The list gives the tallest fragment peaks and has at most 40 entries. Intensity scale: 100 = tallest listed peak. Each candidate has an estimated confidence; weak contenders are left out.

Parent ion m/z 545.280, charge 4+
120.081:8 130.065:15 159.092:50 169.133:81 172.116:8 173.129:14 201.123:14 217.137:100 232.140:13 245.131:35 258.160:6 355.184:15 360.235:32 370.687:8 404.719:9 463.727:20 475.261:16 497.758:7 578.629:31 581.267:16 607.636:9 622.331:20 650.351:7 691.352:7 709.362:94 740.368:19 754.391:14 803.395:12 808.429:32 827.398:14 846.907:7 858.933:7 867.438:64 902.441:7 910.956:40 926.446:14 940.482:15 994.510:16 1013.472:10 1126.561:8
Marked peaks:
y3 360.235
y4 475.261
y4^3+ 159.092
y5 622.331
y6 709.362
y6^2+ 355.184
y7 808.429
y7^2+ 404.719
y8 994.510
y8^2+ 497.758
y13^2+ 754.391
y15^2+ 867.438
y15^3+ 578.629
y16^2+ 910.956
y16^3+ 607.636
b2 245.131
y6-18 691.352
y15-17^2+ 858.933
y16-17^2+ 902.441
a2 217.137
int(LS-28) 173.129
int(LS) 201.123
immonium F 120.081
Candidate peptides:
1. IMLSPEARNTAWVSFDGRK (99%)
Matched intensity: 70% | Cleavages seen: 10 of 18 | From protein: NAD kinase (NADK, O95544) | Protein positions: 368-386 | Taxon: Homo sapiens | Order not fixed by the main ion series: I1-M2, P5-E6, A7-A11, G17-K19

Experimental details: Derived from Homo sapiens. The enzyme used for digestion was trypsin. Precursors were fragmented using HCD.